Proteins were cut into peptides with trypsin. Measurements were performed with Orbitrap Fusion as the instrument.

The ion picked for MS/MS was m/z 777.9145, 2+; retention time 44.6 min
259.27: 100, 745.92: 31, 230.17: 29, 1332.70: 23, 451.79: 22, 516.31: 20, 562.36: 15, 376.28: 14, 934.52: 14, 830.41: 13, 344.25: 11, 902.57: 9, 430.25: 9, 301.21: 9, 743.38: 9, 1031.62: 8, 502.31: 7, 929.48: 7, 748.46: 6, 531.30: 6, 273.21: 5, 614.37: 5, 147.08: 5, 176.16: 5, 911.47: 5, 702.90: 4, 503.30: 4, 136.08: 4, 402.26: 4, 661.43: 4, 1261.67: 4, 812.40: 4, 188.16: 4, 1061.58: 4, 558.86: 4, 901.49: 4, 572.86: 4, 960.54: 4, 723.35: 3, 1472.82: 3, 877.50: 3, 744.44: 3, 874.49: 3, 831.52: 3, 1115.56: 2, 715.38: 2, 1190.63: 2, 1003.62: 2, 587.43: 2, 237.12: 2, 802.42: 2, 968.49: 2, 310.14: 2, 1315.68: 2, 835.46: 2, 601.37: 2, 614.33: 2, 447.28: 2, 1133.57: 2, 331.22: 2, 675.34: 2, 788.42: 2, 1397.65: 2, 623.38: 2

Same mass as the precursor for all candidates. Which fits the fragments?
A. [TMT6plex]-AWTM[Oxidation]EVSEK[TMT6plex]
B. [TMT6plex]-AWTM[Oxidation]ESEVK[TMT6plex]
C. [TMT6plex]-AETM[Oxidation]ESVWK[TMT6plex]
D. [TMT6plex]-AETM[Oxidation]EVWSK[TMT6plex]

C, that is, [TMT6plex]-AETM[Oxidation]ESVWK[TMT6plex]. Matched b and y fragment ions: 2 for A, 2 for B, 8 for C and 6 for D.

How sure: 0.99
Ions assigned: 376.28 -> y1; 562.36 -> y2; 661.43 -> y3; 748.46 -> y4; 877.50 -> y5; 301.21 -> b1; 430.25 -> b2; 531.30 -> b3; 960.54 -> y6-CH4SO; 1061.58 -> y7-CH4SO; 1190.63 -> y8-CH4SO; 743.38 -> b5-CH4SO; 830.41 -> b6-CH4SO; 929.48 -> b7-CH4SO; 1115.56 -> b8-CH4SO; 273.21 -> a1; 402.26 -> a2; 503.30 -> a3; 745.92 -> precursor-CH4SO++; 230.17 -> whole tag